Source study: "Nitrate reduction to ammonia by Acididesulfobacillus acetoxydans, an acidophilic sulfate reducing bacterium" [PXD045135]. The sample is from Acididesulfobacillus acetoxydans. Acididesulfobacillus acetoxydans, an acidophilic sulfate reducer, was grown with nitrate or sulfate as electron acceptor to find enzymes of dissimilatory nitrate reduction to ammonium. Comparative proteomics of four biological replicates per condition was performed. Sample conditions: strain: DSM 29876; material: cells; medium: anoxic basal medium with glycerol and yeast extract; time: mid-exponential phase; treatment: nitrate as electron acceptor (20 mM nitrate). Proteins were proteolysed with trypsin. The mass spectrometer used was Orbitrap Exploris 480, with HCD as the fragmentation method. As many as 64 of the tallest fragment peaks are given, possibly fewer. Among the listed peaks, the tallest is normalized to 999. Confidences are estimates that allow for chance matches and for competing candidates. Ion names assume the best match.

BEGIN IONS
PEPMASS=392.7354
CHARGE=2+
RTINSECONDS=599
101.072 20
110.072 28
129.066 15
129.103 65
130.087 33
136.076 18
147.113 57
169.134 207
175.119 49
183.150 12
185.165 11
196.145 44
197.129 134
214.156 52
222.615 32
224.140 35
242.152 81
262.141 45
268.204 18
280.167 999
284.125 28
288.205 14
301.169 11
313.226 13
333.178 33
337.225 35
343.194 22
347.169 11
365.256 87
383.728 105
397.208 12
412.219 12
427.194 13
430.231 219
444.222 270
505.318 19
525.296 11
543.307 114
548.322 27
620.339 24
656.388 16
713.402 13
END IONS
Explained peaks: {"147.113": "y_1 +K", "262.141": "y_2 +D", "333.178": "y_3 +A", "430.231": "y_4 +P", "242.152": "b_2 +QI", "129.103": "y_1-H2O", "130.087": "y_1-NH3", "412.219": "y_4-H2O", "224.140": "b_2-H2O", "337.225": "b_3-H2O", "505.318": "b_5-H2O", "620.339": "b_6-H2O", "101.072": "a_1", "214.156": "a_2", "383.728": "p-H2O++", "284.125": "PAD internal", "397.208": "LPAD internal"}
Best hit: QILPADK 0.99
Mods: none | Theoretical neutral mass: 783.4491 Da | Precursor error: +9.2 ppm | Intensity explained: 29% | Cleavages seen: 5 of 6 | From protein: DegT/DnrJ/EryC1/StrS aminotransferase family (DEACI_2050, A0A8S0W5I8)